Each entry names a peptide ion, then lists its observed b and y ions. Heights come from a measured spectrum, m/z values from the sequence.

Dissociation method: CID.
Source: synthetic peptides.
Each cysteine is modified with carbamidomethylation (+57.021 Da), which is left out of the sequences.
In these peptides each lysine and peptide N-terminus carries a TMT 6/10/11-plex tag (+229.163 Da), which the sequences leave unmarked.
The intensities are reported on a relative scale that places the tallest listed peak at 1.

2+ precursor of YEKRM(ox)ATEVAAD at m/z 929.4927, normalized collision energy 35
x 522.276; I 0.20; id b2
x 742.403; I 0.60; id b8 2+
x 791.937; I 0.60; id b9 2+
x 827.455; I 0.40; id b10 2+
x 862.974; I 1.00; id b11 2+

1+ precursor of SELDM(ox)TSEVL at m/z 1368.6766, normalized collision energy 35
x 446.245; I 0.05; id b2
x 559.329; I 0.05; id b3
x 674.356; I 0.50; id b4
x 821.391; I 0.05; id b5
x 922.439; I 0.08; id b6
x 1009.471; I 0.06; id b7
x 1138.514; I 0.48; id b8
x 1237.582; I 1.00; id b9

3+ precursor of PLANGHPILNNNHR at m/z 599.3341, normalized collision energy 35
x 175.119; I 0.02; id y1
x 312.178; I 0.04; id y2
x 327.223; I 0.01; id b1
x 384.199; I 0.12; id y6 2+
x 410.237; I 0.46; id b6 2+
x 426.221; I 0.04; id y3
x 440.307; I 0.12; id b2
x 458.764; I 0.09; id b7 2+
x 489.267; I 1.00; id y8 2+
x 511.344; I 0.08; id b3
x 515.306; I 0.34; id b8 2+
x 540.264; I 0.10; id y4
x 557.797; I 0.08; id y9 2+
x 571.848; I 0.13; id b9 2+
x 586.308; I 0.06; id y10 2+
x 625.387; I 0.16; id b4
x 628.869; I 0.05; id b10 2+
x 643.329; I 0.03; id y11 2+
x 654.307; I 0.35; id y5
x 678.848; I 0.01; id y12 2+
x 682.409; I 0.75; id b5
x 685.891; I 0.04; id b11 2+
x 735.390; I 0.02; id y13 2+
x 742.912; I 0.08; id b12 2+
x 767.391; I 0.61; id y6
x 811.442; I 0.17; id b13 2+
x 819.467; I 0.92; id b6
x 880.475; I 0.13; id y7
x 977.528; I 0.85; id y8

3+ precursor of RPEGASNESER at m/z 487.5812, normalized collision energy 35
x 175.119; I 0.24; id y1
x 193.639; I 0.03; id b1 2+
x 242.166; I 0.02; id b2 2+
x 304.162; I 0.04; id y2
x 306.687; I 0.34; id b3 2+
x 317.643; I 0.02; id y5 2+
x 335.198; I 0.07; id b4 2+
x 361.159; I 0.04; id y6 2+
x 370.716; I 0.09; id b5 2+
x 386.271; I 0.07; id b1
x 391.194; I 0.34; id y3
x 396.678; I 0.02; id y7 2+
x 414.232; I 0.07; id b6 2+
x 425.188; I 0.02; id y8 2+
x 471.254; I 0.32; id b7 2+
x 520.236; I 0.14; id y4
x 535.775; I 0.51; id b8 2+
x 538.236; I 0.03; id y10 2+
x 579.291; I 0.39; id b9 2+
x 612.367; I 0.04; id b3
x 634.279; I 0.26; id y5
x 643.812; I 1.00; id b10 2+
x 669.388; I 0.02; id b4
x 721.311; I 0.11; id y6
x 740.425; I 0.01; id b5
x 792.348; I 0.06; id y7
x 827.457; I 0.01; id b6
x 849.370; I 0.15; id y8
x 941.500; I 0.01; id b7
x 1075.465; I 0.04; id y10

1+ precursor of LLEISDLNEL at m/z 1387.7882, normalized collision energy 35
x 456.338; I 0.07; id b2
x 585.381; I 0.34; id b3
x 698.465; I 0.27; id b4
x 785.497; I 0.15; id b5
x 803.415; I 0.02; id y7
x 900.524; I 1.00; id b6
x 1013.608; I 0.46; id b7
x 1127.651; I 0.40; id b8
x 1256.694; I 0.74; id b9

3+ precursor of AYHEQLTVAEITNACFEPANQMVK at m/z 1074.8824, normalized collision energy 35
x 301.207; I 0.02; id b1
x 365.690; I 0.02; id b4 2+
x 367.725; I 0.01; id y4 2+
x 376.276; I 0.25; id y1
x 429.719; I 0.05; id b5 2+
x 460.265; I 0.03; id y6 2+
x 464.271; I 0.02; id b2
x 475.344; I 0.05; id y2
x 486.261; I 0.05; id b6 2+
x 508.792; I 0.05; id y7 2+
x 536.785; I 0.04; id b7 2+
x 573.313; I 0.02; id y8 2+
x 586.319; I 0.09; id b8 2+
x 601.330; I 0.05; id b3
x 606.385; I 0.10; id y3
x 621.838; I 0.14; id b9 2+
x 646.847; I 0.03; id y9 2+
x 686.359; I 0.35; id b10 2+
x 726.862; I 0.05; id y10 2+
x 730.372; I 0.09; id b4
x 734.443; I 0.10; id y4
x 742.901; I 0.16; id b11 2+
x 762.381; I 0.03; id y11 2+
x 793.425; I 0.07; id b12 2+
x 819.402; I 0.05; id y12 2+
x 848.486; I 0.10; id y5
x 850.446; I 0.11; id b13 2+
x 858.431; I 0.07; id b5
x 869.926; I 0.04; id y13 2+
x 885.965; I 0.42; id b14 2+
x 919.523; I 0.12; id y6
x 926.468; I 0.13; id y14 2+
x 965.980; I 0.25; id b15 2+
x 971.515; I 0.09; id b6
x 990.990; I 0.09; id y15 2+
x 1016.576; I 1.00; id y7
x 1026.508; I 0.14; id y16 2+
x 1039.514; I 0.34; id b16 2+
x 1104.036; I 0.86; id b17 2+
x 1126.566; I 0.02; id y18 2+
x 1145.619; I 0.26; id y8
x 1152.562; I 0.05; id b18 2+
x 1171.631; I 0.14; id b8
x 1183.108; I 0.02; id y19 2+
x 1188.081; I 0.05; id b19 2+
x 1242.668; I 0.10; id b9
x 1245.102; I 0.10; id b20 2+
x 1247.138; I 0.02; id y20 2+
x 1292.687; I 0.18; id y9
x 1309.131; I 0.09; id b21 2+
x 1311.659; I 0.04; id y21 2+
x 1371.711; I 0.12; id b10
x 1374.652; I 0.11; id b22 2+
x 1424.186; I 0.32; id b23 2+
x 1452.718; I 0.21; id y10
x 1461.720; I 0.01; id y23 2+
x 1484.795; I 0.10; id b11
x 1523.755; I 0.04; id y11
x 1585.842; I 0.02; id b12
x 1637.798; I 0.05; id y12
x 1699.885; I 0.01; id b13
x 1738.845; I 0.04; id y13
x 1770.922; I 0.03; id b14

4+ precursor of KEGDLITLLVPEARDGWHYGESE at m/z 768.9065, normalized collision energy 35
x 235.092; I 0.01; id y2
x 358.739; I 0.03; id b2 2+
x 421.157; I 0.01; id y4
x 436.186; I 0.01; id y11 3+
x 444.763; I 0.17; id b4 2+
x 454.183; I 0.01; id y7 2+
x 501.305; I 0.12; id b5 2+
x 544.574; I 0.02; id y14 3+
x 557.847; I 0.17; id b6 2+
x 584.220; I 0.10; id y5
x 587.428; I 0.03; id b1
x 608.371; I 0.23; id b7 2+
x 618.257; I 0.02; id y10 2+
x 619.964; I 0.01; id y16 3+
x 653.776; I 0.23; id y11 2+
x 664.913; I 0.69; id b8 2+
x 691.341; I 0.06; id y18 3+
x 703.749; I 0.39; id b15 3+
x 716.471; I 0.04; id b2
x 718.297; I 0.06; id y12 2+
x 721.279; I 1.00; id y6
x 722.756; I 0.27; id b16 3+
x 729.036; I 0.04; id y19 3+
x 770.989; I 0.07; id b10 2+
x 784.782; I 0.18; id b17 3+
x 786.385; I 0.05; id y21 3+
x 816.358; I 0.06; id y14 2+
x 829.399; I 0.02; id y22 3+
x 830.469; I 0.37; id b18 3+
x 872.900; I 0.03; id y15 2+
x 884.037; I 0.09; id b12 2+
x 884.823; I 0.11; id b19 3+
x 888.519; I 0.02; id b4
x 903.830; I 0.03; id b20 3+
x 907.358; I 0.03; id y7
x 919.556; I 0.02; id b13 2+
x 929.442; I 0.02; id y16 2+
x 946.845; I 0.04; id b21 3+
x 964.380; I 0.06; id y8
x 975.855; I 0.04; id b22 3+
x 979.966; I 0.04; id y17 2+
x 997.606; I 0.01; id b14 2+
x 1001.603; I 0.03; id b5
x 1036.508; I 0.03; id y18 2+
x 1055.120; I 0.01; id b15 2+
x 1079.406; I 0.02; id y9
x 1083.630; I 0.03; id b16 2+
x 1093.050; I 0.07; id y19 2+
x 1114.687; I 0.03; id b6
x 1176.670; I 0.09; id b17 2+
x 1179.074; I 0.02; id y21 2+
x 1306.545; I 0.01; id y11
x 1532.640; I 0.09; id y13

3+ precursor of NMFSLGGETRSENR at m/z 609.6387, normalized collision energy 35
x 175.119; I 0.02; id y1
x 289.162; I 0.26; id y2
x 344.213; I 0.05; id b1
x 381.696; I 0.34; id y6 2+
x 418.204; I 0.02; id y3
x 446.218; I 0.02; id y7 2+
x 474.728; I 0.05; id y8 2+
x 475.254; I 0.10; id b2
x 503.239; I 0.02; id y9 2+
x 505.237; I 0.10; id y4
x 559.781; I 0.03; id y10 2+
x 622.322; I 0.08; id b3
x 661.840; I 0.09; id b10 2+
x 676.831; I 0.06; id y12 2+
x 705.356; I 0.08; id b11 2+
x 709.354; I 0.16; id b4
x 742.352; I 0.09; id y13 2+
x 762.385; I 0.02; id y6
x 769.877; I 1.00; id b12 2+
x 822.438; I 0.06; id b5
x 826.899; I 0.22; id b13 2+
x 879.460; I 0.04; id b6
x 936.481; I 0.03; id b7
x 1065.524; I 0.16; id b8

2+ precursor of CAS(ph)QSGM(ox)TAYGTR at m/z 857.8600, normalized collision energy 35
x 276.167; I 0.03; id y2
x 333.188; I 0.23; id y3
x 334.672; I 0.07; id y6 2+
x 390.201; I 0.31; id b1
x 408.189; I 0.05; id y7 2+
x 436.700; I 0.03; id y8 2+
x 461.238; I 0.41; id b2
x 480.216; I 0.09; id y9 2+
x 496.251; I 0.51; id y4
x 544.245; I 0.22; id y10 2+
x 567.289; I 0.34; id y5
x 627.745; I 0.13; id y11 2+
x 628.236; I 0.08; id b3
x 663.263; I 0.10; id y12 2+
x 668.336; I 0.54; id y6
x 756.295; I 0.30; id b4
x 815.372; I 0.62; id y7
x 843.327; I 0.18; id b5
x 872.393; I 0.29; id y8
x 900.348; I 0.05; id b6
x 959.425; I 0.51; id y9
x 1047.384; I 0.12; id b7
x 1087.484; I 1.00; id y10
x 1148.432; I 0.03; id b8
x 1219.469; I 0.09; id b9
x 1254.482; I 0.15; id y11
x 1325.519; I 0.04; id y12
x 1382.532; I 0.26; id b10
x 1439.553; I 0.06; id b11
x 1540.601; I 0.10; id b12